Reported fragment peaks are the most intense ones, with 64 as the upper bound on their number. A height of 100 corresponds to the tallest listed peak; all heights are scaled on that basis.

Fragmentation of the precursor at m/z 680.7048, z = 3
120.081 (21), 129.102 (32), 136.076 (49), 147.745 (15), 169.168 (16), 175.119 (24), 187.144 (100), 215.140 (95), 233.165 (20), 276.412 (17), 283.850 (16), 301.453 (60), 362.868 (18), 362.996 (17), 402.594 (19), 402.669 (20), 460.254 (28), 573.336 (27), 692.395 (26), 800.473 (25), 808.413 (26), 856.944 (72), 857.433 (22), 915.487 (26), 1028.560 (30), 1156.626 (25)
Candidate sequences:
1. TLLPDDTQKLDNLLGEVR (confident)
Share of listed intensity explained: 53%
Bond coverage: 9 of 17
Measured neutral mass: 2039.093 Da
Residues the ladder does not order: T1-L2, D5-K9, N12-L13, G15-V17
Assigned peaks:
120.081 21 unknown
129.102 32 unknown
136.076 49 unknown
147.745 15 unknown
169.168 16 unknown
175.119 24 y1
187.144 100 a2
215.140 95 b2
233.165 20 unknown
276.412 17 unknown
283.850 16 unknown
301.453 60 unknown
362.868 18 unknown
362.996 17 unknown
402.594 19 unknown
402.669 20 unknown
460.254 28 y4
573.336 27 y5
692.395 26 unknown
800.473 25 y7
808.413 26 y14^2
856.944 72 y15^2
857.433 22 unknown
915.487 26 y8
1028.560 30 y9
1156.626 25 unknown

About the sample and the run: Species sampled: Sus scrofa domesticus. Protein cleavage by trypsin. Instrument: Q Exactive HF, HCD.